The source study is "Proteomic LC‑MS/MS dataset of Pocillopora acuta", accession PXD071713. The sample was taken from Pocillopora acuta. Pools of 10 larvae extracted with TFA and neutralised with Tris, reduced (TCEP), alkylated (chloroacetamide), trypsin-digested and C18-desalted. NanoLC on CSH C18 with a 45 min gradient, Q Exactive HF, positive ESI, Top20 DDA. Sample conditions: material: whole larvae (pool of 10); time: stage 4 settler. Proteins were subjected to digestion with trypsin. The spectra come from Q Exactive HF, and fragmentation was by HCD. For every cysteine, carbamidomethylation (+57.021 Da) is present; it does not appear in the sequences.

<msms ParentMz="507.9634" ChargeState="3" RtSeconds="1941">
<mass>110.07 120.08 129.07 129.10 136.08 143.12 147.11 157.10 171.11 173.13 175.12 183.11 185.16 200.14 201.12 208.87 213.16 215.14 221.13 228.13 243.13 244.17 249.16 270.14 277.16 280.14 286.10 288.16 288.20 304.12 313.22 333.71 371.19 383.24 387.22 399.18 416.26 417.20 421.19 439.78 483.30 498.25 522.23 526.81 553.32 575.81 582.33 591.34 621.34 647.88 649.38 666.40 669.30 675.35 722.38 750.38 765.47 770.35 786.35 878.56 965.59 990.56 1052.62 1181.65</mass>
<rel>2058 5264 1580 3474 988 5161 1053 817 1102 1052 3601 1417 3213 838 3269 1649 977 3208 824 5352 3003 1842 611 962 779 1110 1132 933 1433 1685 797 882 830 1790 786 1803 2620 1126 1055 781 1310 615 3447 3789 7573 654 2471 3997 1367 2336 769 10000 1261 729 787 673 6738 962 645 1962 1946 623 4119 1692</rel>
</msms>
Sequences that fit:
#1 AGVIESSLVLHQLR (confident)
Elemental formula: C67H116N20O20; Theoretical neutral mass: 1520.8675 Da; Share of listed intensity explained: 71%; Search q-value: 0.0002; Observed mass: 1520.868 Da; Order not shown by the fragments: A1-G2
Fragment annotation:
m/z 175.12: y1
m/z 288.20: y2
m/z 416.26: y3
m/z 553.32: y4
m/z 277.16: y4^2
m/z 666.40: y5
m/z 333.71: y5^2
m/z 765.47: y6
m/z 383.24: y6^2
m/z 878.56: y7
m/z 439.78: y7^2
m/z 965.59: y8
m/z 483.30: y8^2
m/z 1052.62: y9
m/z 526.81: y9^2
m/z 1181.65: y10
m/z 591.34: y10^2
m/z 647.88: y11^2
m/z 129.07: b2
m/z 228.13: b3
m/z 649.38: y5-NH3
m/z 582.33: y10-H2O^2
m/z 200.14: a3
m/z 129.10: internal GV-CO
m/z 157.10: internal GV
m/z 173.13: internal SL-CO
m/z 183.11: internal SL-H2O
m/z 185.16: internal VI-CO
m/z 201.12: internal SL
m/z 213.16: internal VI
m/z 215.14: internal IE-CO
m/z 243.13: internal IE
m/z 270.14: internal SSL-H2O
m/z 288.16: internal SSL
m/z 387.22: internal SSLV
m/z 417.20: internal IESS
m/z 110.07: imm H